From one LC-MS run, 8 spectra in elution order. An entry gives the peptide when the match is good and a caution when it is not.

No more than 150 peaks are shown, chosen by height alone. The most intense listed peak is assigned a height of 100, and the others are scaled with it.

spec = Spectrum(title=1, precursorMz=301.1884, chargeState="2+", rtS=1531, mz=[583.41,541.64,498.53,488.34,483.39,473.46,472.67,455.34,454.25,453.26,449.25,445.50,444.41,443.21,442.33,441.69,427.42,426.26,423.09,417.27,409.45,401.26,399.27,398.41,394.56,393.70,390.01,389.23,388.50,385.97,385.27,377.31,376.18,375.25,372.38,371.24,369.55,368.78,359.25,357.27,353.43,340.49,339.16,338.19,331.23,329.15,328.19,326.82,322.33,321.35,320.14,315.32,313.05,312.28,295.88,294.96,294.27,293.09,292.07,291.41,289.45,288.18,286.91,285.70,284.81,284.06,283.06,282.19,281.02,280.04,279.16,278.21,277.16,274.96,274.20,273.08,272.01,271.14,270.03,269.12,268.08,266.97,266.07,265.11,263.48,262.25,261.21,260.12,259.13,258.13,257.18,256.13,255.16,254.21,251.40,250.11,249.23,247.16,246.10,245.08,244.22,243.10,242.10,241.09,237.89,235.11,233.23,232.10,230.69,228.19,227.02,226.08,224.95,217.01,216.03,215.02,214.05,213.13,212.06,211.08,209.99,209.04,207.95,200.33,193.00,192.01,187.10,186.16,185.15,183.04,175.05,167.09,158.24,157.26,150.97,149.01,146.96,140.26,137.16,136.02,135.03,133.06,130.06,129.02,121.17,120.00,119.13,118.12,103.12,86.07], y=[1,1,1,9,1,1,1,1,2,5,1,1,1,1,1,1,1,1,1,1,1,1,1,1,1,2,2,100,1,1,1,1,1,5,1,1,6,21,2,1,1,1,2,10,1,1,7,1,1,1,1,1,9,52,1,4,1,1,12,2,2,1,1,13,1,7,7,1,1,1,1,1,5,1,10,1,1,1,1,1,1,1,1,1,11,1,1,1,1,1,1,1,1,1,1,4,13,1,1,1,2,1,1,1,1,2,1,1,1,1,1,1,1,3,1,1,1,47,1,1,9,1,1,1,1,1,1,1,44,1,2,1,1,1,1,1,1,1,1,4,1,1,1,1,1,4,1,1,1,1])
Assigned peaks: nothing assigned
Peptide call: unassigned

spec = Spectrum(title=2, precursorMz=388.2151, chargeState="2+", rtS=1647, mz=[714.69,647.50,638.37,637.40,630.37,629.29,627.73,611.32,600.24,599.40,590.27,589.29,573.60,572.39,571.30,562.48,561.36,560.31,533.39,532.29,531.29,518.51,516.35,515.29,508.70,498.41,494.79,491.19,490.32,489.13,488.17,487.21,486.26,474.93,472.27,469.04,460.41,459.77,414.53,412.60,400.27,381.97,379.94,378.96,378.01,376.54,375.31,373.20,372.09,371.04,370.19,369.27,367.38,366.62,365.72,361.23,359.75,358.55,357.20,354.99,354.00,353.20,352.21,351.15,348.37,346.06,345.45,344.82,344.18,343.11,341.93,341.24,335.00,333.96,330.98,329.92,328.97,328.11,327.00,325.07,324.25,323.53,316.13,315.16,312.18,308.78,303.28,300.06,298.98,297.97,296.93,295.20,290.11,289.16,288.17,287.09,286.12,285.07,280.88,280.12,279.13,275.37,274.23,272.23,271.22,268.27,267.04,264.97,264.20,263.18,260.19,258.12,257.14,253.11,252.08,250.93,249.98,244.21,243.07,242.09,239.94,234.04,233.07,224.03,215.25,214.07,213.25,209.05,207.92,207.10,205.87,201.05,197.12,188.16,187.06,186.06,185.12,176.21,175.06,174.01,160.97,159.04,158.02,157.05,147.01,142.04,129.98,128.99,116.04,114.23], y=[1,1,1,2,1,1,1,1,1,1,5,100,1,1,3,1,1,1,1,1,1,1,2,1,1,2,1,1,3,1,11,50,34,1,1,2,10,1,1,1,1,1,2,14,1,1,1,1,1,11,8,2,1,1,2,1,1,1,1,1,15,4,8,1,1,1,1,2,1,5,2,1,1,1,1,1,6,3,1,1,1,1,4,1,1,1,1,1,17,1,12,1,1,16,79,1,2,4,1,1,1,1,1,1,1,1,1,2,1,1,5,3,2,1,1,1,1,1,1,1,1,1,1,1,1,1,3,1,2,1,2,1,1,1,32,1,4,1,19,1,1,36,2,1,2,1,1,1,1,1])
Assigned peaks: 159.04 a2, 187.06 b2, 260.19 y2, 288.17 a3, 316.13 b3, 344.82 y6++, 378.96 parent-H2O++, 460.41 y4, 516.35 b5, 571.30 y5-H2O, 572.39 y5-H2O M+1, 589.29 y5, 590.27 y5 M+1
Peptide call: SVEAELK (65%)

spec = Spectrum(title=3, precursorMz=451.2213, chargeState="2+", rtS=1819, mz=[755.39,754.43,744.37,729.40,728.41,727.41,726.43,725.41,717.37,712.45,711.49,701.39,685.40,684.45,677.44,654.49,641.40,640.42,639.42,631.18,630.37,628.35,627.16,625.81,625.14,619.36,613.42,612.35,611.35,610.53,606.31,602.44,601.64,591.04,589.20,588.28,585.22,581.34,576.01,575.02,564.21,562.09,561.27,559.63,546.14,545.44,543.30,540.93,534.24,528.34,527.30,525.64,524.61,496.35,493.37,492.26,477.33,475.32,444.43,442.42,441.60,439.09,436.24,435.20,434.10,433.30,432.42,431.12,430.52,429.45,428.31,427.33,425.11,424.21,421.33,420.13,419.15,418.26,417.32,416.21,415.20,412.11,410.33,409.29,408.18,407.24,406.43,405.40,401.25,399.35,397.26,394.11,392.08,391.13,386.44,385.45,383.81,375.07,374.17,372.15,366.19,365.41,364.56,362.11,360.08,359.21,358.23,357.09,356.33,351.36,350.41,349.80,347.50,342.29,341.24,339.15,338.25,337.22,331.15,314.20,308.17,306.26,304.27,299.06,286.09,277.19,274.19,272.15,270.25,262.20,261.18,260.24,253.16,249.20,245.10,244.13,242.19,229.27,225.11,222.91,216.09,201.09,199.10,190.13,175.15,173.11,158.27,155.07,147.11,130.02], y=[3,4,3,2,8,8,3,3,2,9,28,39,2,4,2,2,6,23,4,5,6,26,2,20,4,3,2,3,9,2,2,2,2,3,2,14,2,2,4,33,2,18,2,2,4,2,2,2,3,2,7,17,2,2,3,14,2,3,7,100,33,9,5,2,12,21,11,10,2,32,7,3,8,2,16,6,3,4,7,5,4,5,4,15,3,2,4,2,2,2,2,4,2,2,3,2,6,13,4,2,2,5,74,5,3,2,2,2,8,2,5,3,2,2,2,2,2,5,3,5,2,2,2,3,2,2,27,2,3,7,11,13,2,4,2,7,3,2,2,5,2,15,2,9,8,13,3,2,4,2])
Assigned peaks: 147.11 y1, 173.11 a2, 201.09 b2, 314.20 b3, 442.42 parent-H2O++, 588.28 y4, 589.20 y4 M+1, 640.42 b5, 641.40 b5 M+1, 701.39 y5
Peptide call: AELYYDK (85%)
Formula: C42H60N8O14

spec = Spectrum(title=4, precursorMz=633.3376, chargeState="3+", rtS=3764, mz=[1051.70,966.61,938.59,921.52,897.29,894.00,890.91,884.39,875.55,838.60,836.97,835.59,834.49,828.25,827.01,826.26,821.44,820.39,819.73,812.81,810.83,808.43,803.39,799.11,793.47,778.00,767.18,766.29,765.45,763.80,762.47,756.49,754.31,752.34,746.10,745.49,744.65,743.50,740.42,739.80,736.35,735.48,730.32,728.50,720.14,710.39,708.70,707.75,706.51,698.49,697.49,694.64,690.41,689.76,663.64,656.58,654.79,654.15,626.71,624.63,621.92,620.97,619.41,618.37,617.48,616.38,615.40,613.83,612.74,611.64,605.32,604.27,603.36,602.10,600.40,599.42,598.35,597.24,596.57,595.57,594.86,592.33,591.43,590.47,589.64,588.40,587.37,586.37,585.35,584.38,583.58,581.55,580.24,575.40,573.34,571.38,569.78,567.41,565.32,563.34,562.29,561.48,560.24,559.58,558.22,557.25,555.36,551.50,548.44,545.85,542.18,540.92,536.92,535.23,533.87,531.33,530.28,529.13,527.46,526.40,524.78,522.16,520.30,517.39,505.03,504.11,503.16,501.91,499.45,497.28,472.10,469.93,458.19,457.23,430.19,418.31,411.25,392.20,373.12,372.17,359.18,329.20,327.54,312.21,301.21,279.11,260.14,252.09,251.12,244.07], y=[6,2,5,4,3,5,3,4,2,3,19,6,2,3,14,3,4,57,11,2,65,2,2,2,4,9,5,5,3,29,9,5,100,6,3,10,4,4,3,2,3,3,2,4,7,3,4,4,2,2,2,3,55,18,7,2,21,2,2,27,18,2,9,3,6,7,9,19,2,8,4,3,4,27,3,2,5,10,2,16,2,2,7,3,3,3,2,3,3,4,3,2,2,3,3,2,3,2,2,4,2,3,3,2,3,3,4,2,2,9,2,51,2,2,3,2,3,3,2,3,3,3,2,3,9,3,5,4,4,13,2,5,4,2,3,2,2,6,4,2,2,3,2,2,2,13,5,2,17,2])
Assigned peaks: 251.12 a2, 279.11 b2, 392.20 b3, 505.03 y8++, 520.30 b4, 597.24 y10++, 654.79 y11++, 689.76 y12++, 754.31 y13++, 810.83 y14++
Peptide call: DYIQADLAQLREHLGR (85%)
Formula: C82H132N26O26

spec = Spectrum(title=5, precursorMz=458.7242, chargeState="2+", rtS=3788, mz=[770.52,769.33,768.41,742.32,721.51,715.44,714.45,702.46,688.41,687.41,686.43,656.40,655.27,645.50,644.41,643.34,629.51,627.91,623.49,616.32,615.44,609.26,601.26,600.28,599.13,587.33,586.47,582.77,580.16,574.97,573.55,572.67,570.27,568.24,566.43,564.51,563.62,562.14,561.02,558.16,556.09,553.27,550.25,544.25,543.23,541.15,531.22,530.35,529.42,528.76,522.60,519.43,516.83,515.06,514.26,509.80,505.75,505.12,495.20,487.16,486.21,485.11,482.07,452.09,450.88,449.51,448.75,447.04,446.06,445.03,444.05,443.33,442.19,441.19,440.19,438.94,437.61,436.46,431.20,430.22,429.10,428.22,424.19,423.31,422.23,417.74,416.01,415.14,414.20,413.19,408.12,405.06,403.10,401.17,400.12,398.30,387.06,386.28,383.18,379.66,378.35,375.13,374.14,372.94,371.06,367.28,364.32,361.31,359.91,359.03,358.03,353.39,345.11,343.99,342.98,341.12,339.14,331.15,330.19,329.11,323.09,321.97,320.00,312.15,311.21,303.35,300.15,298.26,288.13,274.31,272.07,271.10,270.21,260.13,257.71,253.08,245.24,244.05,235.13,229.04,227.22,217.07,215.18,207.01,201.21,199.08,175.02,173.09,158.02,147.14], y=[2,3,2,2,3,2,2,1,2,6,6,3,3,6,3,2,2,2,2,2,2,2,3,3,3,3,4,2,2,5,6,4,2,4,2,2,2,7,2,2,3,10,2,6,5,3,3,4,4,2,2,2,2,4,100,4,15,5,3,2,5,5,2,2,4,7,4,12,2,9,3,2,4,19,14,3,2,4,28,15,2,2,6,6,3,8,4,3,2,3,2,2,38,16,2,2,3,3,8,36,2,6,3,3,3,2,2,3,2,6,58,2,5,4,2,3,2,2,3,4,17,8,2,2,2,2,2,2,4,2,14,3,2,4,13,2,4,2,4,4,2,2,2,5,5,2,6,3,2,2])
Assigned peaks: 175.02 y1, 257.71 y4++, 403.10 b4, 514.26 y4, 515.06 y4 M+1
Peptide call: EDASPELR (70%)

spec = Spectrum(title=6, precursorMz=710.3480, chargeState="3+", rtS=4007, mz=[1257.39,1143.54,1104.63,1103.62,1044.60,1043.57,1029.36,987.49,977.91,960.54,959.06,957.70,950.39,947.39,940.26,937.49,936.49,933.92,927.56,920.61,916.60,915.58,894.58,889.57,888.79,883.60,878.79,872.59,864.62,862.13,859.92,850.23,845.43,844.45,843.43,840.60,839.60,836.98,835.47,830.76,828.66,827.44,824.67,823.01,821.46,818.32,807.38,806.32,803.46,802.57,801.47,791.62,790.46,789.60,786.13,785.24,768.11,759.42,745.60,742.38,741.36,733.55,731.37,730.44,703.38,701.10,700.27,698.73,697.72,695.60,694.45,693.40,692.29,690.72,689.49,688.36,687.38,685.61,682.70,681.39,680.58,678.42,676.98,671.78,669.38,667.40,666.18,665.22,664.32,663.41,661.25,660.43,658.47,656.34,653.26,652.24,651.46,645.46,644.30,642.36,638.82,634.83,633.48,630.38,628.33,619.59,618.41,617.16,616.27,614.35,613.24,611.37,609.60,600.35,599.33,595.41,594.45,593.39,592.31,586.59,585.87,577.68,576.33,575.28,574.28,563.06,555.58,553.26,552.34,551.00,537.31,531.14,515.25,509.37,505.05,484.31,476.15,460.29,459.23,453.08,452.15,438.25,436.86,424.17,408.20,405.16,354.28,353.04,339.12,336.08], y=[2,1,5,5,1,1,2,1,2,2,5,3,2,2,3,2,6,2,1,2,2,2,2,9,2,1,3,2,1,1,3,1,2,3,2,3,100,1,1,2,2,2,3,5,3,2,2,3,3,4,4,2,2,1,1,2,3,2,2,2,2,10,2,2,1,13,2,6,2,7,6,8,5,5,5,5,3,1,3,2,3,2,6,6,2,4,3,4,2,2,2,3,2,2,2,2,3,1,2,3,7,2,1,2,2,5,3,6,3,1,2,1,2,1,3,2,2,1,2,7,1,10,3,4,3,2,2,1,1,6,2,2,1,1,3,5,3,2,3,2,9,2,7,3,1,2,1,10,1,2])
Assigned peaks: nothing assigned
Peptide call: no peptide assigned

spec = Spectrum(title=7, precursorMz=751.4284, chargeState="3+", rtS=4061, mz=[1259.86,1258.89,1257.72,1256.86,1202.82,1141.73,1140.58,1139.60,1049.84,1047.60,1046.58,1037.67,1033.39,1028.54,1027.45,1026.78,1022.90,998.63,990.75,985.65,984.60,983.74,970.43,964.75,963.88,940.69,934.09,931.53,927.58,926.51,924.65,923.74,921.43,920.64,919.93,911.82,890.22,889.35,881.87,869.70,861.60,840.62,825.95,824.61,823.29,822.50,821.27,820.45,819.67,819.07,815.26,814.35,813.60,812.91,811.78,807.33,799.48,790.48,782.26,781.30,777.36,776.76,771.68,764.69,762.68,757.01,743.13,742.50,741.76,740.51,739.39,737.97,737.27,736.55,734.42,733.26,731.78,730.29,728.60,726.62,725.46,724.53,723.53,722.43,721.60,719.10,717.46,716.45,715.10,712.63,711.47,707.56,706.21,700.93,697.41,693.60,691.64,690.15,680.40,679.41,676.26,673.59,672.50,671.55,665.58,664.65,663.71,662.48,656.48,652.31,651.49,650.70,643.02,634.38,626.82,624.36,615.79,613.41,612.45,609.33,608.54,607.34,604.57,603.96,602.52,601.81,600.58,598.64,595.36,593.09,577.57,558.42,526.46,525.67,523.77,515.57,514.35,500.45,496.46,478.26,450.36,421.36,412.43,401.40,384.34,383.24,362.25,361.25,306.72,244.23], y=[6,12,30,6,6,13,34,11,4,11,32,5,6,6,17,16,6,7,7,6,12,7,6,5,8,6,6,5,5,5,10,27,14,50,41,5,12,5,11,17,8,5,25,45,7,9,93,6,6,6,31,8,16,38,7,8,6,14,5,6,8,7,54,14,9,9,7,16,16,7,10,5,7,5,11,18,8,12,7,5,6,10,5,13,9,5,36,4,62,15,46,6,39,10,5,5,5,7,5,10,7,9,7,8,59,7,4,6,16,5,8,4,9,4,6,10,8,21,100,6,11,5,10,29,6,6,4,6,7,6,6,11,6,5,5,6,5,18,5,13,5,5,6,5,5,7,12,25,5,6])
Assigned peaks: nothing assigned
Peptide call: no reliable match

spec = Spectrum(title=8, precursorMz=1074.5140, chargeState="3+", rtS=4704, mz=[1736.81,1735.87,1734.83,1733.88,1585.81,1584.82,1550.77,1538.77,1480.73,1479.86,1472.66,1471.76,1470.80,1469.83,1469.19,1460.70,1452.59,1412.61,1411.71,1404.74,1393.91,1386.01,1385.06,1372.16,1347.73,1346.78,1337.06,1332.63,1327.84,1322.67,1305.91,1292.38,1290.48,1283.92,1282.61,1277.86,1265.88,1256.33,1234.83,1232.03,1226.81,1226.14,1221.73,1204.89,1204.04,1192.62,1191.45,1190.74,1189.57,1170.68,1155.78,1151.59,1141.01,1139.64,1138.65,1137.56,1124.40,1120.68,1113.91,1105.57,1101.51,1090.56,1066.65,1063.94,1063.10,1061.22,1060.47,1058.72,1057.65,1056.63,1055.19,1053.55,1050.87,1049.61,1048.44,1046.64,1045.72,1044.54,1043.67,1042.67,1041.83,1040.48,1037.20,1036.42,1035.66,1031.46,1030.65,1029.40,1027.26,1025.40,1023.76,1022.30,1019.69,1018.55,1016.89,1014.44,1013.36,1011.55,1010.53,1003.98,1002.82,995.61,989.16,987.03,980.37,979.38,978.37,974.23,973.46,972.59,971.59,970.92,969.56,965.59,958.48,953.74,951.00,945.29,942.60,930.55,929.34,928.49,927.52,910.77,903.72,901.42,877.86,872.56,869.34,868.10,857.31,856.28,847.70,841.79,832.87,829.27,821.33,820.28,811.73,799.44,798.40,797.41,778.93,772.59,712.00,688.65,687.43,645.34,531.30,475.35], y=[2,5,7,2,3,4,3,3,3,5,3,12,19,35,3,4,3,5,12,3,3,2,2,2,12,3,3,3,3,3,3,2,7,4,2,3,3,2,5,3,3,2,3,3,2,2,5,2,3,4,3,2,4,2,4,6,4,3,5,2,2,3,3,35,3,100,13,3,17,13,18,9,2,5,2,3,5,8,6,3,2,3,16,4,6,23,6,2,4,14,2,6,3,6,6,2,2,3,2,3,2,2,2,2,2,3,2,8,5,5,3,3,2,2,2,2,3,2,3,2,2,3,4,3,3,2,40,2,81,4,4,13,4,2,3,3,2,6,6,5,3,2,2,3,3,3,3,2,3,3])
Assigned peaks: nothing assigned
Peptide call: no confident match

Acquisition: The sample originates from Acidithiobacillus caldus. Sample conditions: strain: DSM 8584; genome: GCF_000175575.2; setting: axenic continuous culture, 38 °C; medium: Mackintosh basal salt medium with 5 mM potassium tetrathionate, pH 2.0. Digestion of the proteins employed trypsin. Spectra were recorded on LTQ Orbitrap Elite using CID fragmentation. MS2 resolution: low (0.5 m/z tolerance).